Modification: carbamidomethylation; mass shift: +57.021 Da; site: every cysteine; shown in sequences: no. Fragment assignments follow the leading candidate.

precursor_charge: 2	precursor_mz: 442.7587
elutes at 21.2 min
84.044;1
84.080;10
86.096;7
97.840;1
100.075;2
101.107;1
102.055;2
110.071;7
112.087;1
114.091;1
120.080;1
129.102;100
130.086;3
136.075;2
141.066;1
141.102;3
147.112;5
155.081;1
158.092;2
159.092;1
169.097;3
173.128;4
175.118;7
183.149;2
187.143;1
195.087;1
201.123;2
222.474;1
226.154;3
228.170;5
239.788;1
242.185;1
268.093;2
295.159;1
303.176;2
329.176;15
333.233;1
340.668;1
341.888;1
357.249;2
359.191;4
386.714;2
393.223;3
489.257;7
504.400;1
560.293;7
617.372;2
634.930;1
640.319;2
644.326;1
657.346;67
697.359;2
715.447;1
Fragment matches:
- 84.044: imm Q-NH3
- 84.080: imm K-NH3
- 101.107: imm K
- 112.087: imm R-NH3
- 158.092: y1-NH3
- 159.092: imm W
- 175.118: y1
- 228.170: b2
- 303.176: y2
- 329.176: y5^2+
- 393.223: y6^2+
- 489.257: y3
- 560.293: y4
- 640.319: y5-NH3
- 657.346: y5
Suggested sequence: VKPAWQR
Conf.: 99%
Modifications: none | Chemical formula: C41H65N13O9 | Precursor error: +0.0 ppm | Cleavages seen: 6 of 6 | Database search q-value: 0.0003 | Measured neutral mass: 883.503 Da

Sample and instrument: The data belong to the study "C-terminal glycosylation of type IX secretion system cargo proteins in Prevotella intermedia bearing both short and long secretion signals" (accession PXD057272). The sample was obtained from Prevotella intermedia ATCC 25611 = DSM 20706. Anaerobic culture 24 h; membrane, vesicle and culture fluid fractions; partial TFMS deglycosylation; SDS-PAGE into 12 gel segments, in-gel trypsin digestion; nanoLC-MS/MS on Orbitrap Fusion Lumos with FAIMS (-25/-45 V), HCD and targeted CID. Sample details: strain: ATCC 25611; medium: brain-heart infusion and tryptic soy broth with hemin, vitamin K and cysteine; time: 24 h growth. Protease: trypsin. These spectra were measured on Orbitrap Fusion Lumos.